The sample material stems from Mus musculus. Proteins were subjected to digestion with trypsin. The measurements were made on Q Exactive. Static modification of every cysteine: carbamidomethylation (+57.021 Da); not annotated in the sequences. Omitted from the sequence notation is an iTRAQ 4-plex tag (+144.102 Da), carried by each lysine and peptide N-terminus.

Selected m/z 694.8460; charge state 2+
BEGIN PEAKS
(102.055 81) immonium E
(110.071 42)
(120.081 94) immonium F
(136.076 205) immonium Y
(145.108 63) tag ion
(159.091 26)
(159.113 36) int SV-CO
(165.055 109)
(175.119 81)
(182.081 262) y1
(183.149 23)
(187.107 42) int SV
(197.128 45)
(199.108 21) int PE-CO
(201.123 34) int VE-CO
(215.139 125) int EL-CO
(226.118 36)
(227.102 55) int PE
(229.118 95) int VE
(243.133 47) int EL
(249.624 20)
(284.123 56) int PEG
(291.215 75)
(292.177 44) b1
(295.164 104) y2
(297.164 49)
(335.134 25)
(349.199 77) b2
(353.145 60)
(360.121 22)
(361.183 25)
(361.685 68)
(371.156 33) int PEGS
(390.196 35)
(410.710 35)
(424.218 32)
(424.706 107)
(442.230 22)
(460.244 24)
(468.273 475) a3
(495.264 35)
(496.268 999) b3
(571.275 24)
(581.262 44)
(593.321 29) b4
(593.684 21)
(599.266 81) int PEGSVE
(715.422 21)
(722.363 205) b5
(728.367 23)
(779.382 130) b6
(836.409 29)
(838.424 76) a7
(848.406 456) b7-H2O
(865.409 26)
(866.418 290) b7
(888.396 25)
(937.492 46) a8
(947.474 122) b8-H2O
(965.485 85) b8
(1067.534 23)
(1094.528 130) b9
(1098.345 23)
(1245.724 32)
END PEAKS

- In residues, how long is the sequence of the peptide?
  It has 11 residues.

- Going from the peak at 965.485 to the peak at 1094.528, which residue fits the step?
  The gap comes to 129.043. The residue that fits is glutamate (E), residue mass 129.043.

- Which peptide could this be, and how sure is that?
  - FGFPEGSVELY [99%]

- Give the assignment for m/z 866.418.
  m/z 866.418 represents b7, namely the first 7 residues (FGFPEGS), charge 1+.